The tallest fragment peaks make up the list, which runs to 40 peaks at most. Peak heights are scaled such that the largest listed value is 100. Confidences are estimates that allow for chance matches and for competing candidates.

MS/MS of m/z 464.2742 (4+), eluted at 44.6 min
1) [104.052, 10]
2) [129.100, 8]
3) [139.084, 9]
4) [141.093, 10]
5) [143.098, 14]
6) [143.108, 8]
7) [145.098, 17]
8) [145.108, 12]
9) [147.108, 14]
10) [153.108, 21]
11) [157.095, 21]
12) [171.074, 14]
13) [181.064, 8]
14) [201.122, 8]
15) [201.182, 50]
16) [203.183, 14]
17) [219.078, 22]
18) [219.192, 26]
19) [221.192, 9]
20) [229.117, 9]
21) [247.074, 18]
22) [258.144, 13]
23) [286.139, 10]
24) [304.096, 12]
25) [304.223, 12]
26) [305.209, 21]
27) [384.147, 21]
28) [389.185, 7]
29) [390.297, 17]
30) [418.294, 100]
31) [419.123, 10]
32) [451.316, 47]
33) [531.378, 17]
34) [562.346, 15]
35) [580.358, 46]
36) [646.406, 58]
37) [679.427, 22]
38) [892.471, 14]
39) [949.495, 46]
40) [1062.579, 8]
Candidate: [iTRAQ8plex]-LLDMDGIIVEK[iTRAQ8plex] - 99%
Modifications: an iTRAQ 8-plex tag on the N-terminus and an iTRAQ 8-plex tag on K11
Precursor mass error: -6.3 ppm
Matched intensity: 62%
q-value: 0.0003
From protein: Eukaryotic translation initiation factor 3 subunit A (Eif3a, P23116)
Residues: 341-351
What each peak is:
imm(M) 104.052
int. LD-28 201.122
int. DM-28 219.078
int. LD 229.117
int. DM 247.074
int. DGI 286.139
int. MDG 304.096
cleaved tag 305.209
a1 390.297
b1 418.294
int. DMDG 419.123
y1 451.316
b2 531.378
y2-18 562.346
y2 580.358
b3 646.406
y3 679.427
b5 892.471
b6 949.495
b7 1062.579

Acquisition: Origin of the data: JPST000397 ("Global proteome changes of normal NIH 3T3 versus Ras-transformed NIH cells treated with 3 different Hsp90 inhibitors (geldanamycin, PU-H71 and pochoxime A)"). The sample is from Mus musculus. Sample details: material: cultured fibroblast cells; time: 24 h treatment; medium: DMEM with 10% fetal bovine serum; mixed in run: normal NIH-3T3 and Ras-transformed NIH-3T3 cells treated with vehicle (DMSO), geldanamycin, PU-H71 or pochoxime A. Protease: trypsin. MS instrument: TripleTOF 5600.